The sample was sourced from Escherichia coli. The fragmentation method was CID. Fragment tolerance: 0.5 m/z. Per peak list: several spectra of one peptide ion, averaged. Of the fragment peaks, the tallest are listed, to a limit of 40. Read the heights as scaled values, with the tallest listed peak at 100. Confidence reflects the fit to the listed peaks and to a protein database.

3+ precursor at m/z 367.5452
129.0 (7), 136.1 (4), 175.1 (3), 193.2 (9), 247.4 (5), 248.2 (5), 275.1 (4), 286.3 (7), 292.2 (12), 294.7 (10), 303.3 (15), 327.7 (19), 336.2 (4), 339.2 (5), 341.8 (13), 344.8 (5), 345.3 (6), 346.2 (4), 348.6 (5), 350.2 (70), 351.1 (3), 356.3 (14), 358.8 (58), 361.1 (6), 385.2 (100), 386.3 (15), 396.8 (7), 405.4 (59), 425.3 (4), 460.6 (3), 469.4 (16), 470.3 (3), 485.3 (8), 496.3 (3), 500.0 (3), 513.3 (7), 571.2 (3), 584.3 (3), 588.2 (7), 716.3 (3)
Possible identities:
1. YKPQAQPLR, confident, 99%
Modified residues: none
Elemental formula: C50H81N15O13
Protein's organism: Escherichia coli
Order taken from the database: P3-Q4, P7-L8
Fragment ions:
129.0 7 unassigned
136.1 4 unassigned
175.1 3 y1
193.2 9 y3++
247.4 5 unassigned
248.2 5 unassigned
275.1 4 b2-NH3
286.3 7 unassigned
292.2 12 b2
294.7 10 b5++
303.3 15 unassigned
327.7 19 unassigned
336.2 4 unassigned
339.2 5 unassigned
341.8 13 unassigned
344.8 5 unassigned
345.3 6 unassigned
346.2 4 unassigned
348.6 5 unassigned
350.2 70 unassigned
351.1 3 unassigned
356.3 14 unassigned
358.8 58 b6++
361.1 6 a3
385.2 100 y3
386.3 15 y3 M+1
396.8 7 unassigned
405.4 59 y7++
425.3 4 unassigned
460.6 3 unassigned
469.4 16 y8++
470.3 3 unassigned
485.3 8 unassigned
496.3 3 unassigned
500.0 3 unassigned
513.3 7 y4
571.2 3 unassigned
584.3 3 y5
588.2 7 b5
716.3 3 b6